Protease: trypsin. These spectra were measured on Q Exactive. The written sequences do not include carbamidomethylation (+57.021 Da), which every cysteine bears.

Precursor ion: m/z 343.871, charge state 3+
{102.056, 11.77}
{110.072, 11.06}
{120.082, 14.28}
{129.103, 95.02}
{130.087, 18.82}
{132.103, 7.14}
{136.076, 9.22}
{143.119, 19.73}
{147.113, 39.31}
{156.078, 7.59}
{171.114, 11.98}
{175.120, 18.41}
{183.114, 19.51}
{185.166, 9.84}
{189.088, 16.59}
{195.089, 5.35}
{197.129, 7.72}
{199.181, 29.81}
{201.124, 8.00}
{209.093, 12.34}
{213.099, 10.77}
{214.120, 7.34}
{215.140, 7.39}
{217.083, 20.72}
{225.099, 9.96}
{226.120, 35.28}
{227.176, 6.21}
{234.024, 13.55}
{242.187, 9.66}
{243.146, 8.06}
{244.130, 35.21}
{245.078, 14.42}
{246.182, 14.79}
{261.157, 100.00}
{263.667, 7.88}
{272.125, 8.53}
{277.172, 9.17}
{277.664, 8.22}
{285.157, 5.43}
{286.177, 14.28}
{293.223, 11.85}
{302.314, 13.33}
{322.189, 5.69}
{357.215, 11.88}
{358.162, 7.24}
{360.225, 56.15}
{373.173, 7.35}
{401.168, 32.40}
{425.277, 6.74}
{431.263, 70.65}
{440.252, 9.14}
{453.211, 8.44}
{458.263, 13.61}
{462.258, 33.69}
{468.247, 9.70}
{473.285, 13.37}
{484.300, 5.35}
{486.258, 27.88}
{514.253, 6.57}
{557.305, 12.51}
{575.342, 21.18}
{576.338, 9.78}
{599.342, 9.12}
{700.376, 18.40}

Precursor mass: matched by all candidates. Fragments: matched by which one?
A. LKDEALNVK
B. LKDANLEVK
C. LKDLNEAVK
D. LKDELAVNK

Result: D, LKDELAVNK. The b and y ion matches total 6 for A, 4 for B, 4 for C and 8 for D.

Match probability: 99%
Peak labels: 102.056 (immonium E); 129.103 (y1-H2O); 130.087 (y1-NH3); 147.113 (y1); 242.187 (b2); 243.146 (y2-H2O); 244.130 (y2-NH3); 261.157 (y2); 285.157 (int AVN); 357.215 (b3); 358.162 (int DEL); 360.225 (y3); 373.173 (int KDE); 431.263 (y4); 458.263 (a4); 468.247 (b4-H2O); 486.258 (b4); 599.342 (b5)